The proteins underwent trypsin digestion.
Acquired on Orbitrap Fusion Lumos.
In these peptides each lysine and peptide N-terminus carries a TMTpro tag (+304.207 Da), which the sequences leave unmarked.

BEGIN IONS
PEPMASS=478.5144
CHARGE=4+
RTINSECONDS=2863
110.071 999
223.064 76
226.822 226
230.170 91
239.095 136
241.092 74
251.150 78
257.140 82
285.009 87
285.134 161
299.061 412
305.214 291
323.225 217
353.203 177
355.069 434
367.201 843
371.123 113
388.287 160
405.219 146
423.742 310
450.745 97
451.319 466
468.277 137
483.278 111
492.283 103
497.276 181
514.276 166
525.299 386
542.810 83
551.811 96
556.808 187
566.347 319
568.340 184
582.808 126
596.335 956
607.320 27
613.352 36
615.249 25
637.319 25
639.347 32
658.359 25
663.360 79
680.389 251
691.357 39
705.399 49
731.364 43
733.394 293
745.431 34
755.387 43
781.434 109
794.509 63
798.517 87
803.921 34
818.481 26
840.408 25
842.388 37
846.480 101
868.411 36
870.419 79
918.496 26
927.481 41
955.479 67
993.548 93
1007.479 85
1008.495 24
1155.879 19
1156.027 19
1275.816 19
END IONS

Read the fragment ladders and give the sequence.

Precursor (4+) at m/z 478.5144: neutral mass 1910.028 Da.

Series: y; read from: C-terminus; start: water plus a proton (19.018):
y1 451.319: +432.301 = K(+304.21)
y2 566.347: +115.028 = D
y3 680.389: +114.042 = N
y4 781.434: +101.045 = T
y5 918.496: +137.062 = H
Intact peptide (MH+) less the final y ion: 992.54 = residues left unassigned

b series read N-terminus first; origin at a proton (1.007):
b1 468.277: +467.270 = Y with the terminal +304.21
b2 525.299: +57.022 = G
b3 596.335: +71.036 = A
b4 733.394: +137.059 = H
b5 846.480: +113.086 = L/I
b6 993.548: +147.068 = F

YGAHIFHTNDK is the matched peptide, and its calculated mass is 1910.030 Da. Note that the steps do not separate L from I.

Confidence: firm
Fragment annotation: y(1) +K at 451.319; y(2) +D at 566.347; y(3) +N at 680.389; y(4) +T at 781.434; y(5) +H at 918.496; y(8)^2 +HIF at 658.359; b(1) +Y at 468.277; b(2) +G at 525.299; b(3) +A at 596.335; b(4) +H at 733.394; b(4)^2 at 367.201; b(5) +I at 846.480; b(5)^2 at 423.742; b(6) +F at 993.548; b(6)^2 at 497.276; y(3)-NH3 at 663.360; y(5)-H2O^2 at 450.745; b(8)-H2O^2 at 607.320; a(3) at 568.340; a(4) at 705.399; a(5) at 818.481; int. HI at 251.150; int. FH-CO at 257.140; int. FH at 285.134; Imm-H at 110.071; intact tag at 305.214